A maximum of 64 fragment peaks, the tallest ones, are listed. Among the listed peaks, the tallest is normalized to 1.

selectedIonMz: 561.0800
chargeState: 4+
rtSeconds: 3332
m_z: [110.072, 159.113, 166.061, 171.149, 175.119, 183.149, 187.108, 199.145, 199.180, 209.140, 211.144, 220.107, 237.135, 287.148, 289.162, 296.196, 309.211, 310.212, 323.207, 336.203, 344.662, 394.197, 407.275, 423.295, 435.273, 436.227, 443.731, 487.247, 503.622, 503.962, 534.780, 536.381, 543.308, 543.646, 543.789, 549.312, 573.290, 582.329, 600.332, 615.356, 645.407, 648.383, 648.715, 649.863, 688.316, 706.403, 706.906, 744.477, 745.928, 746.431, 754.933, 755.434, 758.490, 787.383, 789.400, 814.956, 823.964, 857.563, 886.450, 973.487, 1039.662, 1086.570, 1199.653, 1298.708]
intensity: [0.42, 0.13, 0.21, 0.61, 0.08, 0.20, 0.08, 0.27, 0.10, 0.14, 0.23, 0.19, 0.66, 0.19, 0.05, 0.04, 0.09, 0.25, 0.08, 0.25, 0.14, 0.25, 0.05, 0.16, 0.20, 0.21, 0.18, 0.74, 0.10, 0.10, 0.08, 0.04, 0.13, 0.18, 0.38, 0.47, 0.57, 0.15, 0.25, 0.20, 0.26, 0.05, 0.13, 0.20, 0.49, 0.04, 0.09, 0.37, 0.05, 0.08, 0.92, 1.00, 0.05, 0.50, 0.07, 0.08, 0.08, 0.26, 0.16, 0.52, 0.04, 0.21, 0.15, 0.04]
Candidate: [Acetyl]-QKVVVHPLVLLSVVDHFNR
ID confidence: 0.99
Other contenders: none
Calculated mass: 2240.2794 Da; Matched intensity: 83%; From protein: 26S proteasome non-ATPase regulatory subunit 7 (PSMD7, P51665); Precursor neutral mass: 2240.291 Da; Residues the ladder does not order: Q1-K2
Peak assignments: immonium H = 110.072, internal-SV-CO = 159.113, internal-VV-CO = 171.149, y1+ = 175.119, internal-PL-CO = 183.149, internal-SV = 187.108, internal-VV = 199.145, internal-VH-CO = 209.140, internal-PL = 211.144, internal-VH = 237.135, y4++ = 287.148, y2+ = 289.162, internal-PLV = 310.212, internal-VVH = 336.203, y5++ = 344.662, y6++ = 394.197, internal-PLVL = 423.295, internal-VVVH = 435.273, y3+ = 436.227, y7++ = 443.731, y8++ = 487.247, y13+++ = 503.622, y9-H2O++ = 534.780, internal-PLVLL = 536.381, y9++ = 543.789, y14+++ = 549.312, y4+ = 573.290, y15+++ = 582.329, y10++ = 600.332, y16+++ = 615.356, y17+++ = 648.383, y11++ = 649.863, y5+ = 688.316, y12++ = 706.403, y13-H2O++ = 745.928, y13-H2O++ iso1 = 746.431, y13++ = 754.933, y13++ iso1 = 755.434, y6+ = 787.383, y14-NH3++ = 814.956, y7+ = 886.450, y8+ = 973.487, y9+ = 1086.570, y10+ = 1199.653, y11+ = 1298.708

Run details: Sample organism: Homo sapiens. Fragmentation by HCD.